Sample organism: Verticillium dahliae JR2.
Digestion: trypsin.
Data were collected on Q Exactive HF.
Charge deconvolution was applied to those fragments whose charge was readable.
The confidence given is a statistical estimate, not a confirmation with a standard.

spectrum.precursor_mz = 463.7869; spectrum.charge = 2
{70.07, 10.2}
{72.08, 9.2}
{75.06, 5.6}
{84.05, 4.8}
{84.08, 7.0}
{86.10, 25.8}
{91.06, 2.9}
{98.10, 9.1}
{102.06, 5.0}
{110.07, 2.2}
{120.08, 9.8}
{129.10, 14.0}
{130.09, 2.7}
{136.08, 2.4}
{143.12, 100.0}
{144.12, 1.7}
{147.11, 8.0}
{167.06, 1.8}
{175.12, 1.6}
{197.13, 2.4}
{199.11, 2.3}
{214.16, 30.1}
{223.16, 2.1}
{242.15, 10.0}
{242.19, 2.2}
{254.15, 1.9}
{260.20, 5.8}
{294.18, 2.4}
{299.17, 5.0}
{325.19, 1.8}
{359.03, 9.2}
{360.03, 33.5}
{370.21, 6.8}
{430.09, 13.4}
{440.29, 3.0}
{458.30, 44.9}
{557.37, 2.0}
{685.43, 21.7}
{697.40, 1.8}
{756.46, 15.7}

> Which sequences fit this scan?
[Carbamidomethyl]-IAGAVPTIK
Probability correct: 90%

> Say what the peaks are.
| m/z | ion |
|---|---|
| 70.07 | imm. P |
| 72.08 | imm. V |
| 84.08 | imm. K-NH3 |
| 86.10 | imm. L/I |
| 129.10 | y1-H2O |
| 130.09 | y1-NH3 |
| 143.12 | a1 |
| 144.12 | a1 13C |
| 147.11 | y1 |
| 197.13 | internal VP |
| 199.11 | internal PT |
| 214.16 | a2 |
| 242.15 | b2 |
| 242.19 | y2-H2O |
| 260.20 | y2 |
| 299.17 | b3 |
| 325.19 | internal GAVP |
| 370.21 | b4 |
| 440.29 | y4-H2O |
| 458.30 | y4 |
| 557.37 | y5 |
| 685.43 | y7 |
| 756.46 | y8 |

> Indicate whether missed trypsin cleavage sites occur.
Zero missed sites.

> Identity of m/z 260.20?
What appears at m/z 260.20 is y2, namely the last 2 residues (IK), charge 1+.

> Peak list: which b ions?
b2, b3 and b4.

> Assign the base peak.
The identity of the m/z 143.12 peak is a1: the first residue (I), charge 1+, minus CO.